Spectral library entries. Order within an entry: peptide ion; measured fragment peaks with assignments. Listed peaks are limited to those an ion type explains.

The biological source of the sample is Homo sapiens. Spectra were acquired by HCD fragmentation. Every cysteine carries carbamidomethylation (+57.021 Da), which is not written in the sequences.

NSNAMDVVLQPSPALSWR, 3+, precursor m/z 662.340
[141.102,3] internal PA-CO
[157.097,12] internal PS-CO
[169.097,5] internal PA
[174.087,5] a2
[175.119,8] y1
[185.092,11] internal PS
[185.164,4] internal VL-CO
[202.082,11] b2
[213.159,4] internal VL
[215.102,3] internal DV
[242.149,17] internal LQ
[282.180,2] internal PAL
[299.098,2] b3-NH3
[314.172,3] internal DVV
[316.124,3] b3
[341.217,2] internal VLQ
[346.141,3] internal MDV
[365.205,20] y6(2+)
[387.162,8] b4
[432.155,3] internal NAMD
[448.229,7] y3
[457.248,5] y8(2+)
[501.177,2] b5-NH3
[512.271,6] y9-H2O(2+)
[561.314,6] y4
[615.218,3] b6-H2O
[616.203,5] b6-NH3
[632.350,6] y5
[633.228,7] b6
[712.375,2] y6-NH3
[714.284,3] b7-H2O
[715.272,12] b7-NH3
[729.402,36] y6
[732.296,11] b7
[813.354,4] b8-H2O
[814.339,9] b8-NH3
[816.438,9] y7
[831.364,8] b8
[895.476,5] y8-H2O
[913.487,100] y8
[1024.521,8] y9-NH3
[1041.543,8] y9
[1154.627,4] y10
Posterior probability: 90%

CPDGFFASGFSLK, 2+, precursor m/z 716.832
[120.081,100] Imm-F
[129.102,62] y1-H2O
[130.086,20] y1-NH3
[133.043,42] a1
[147.113,32] y1
[185.091,8] internal PD-CO
[201.123,7] internal SL
[213.087,12] internal PD
[230.095,12] a2
[258.089,15] b2
[260.196,16] y2
[270.108,12] internal PDG
[274.117,7] internal SGF-H2O
[292.129,7] internal SGF
[347.228,25] y3
[373.117,31] b3
[417.173,9] internal PDGF
[430.137,14] b4
[551.319,15] y5
[636.815,11] y12(2+)
[638.350,30] y6
[707.825,16] parent-H2O(2+)
[709.381,38] y7
[856.454,56] y8
[1003.523,12] y9
[1060.543,24] y10
[1175.571,21] y11
[1272.629,8] y12
Posterior probability: 99%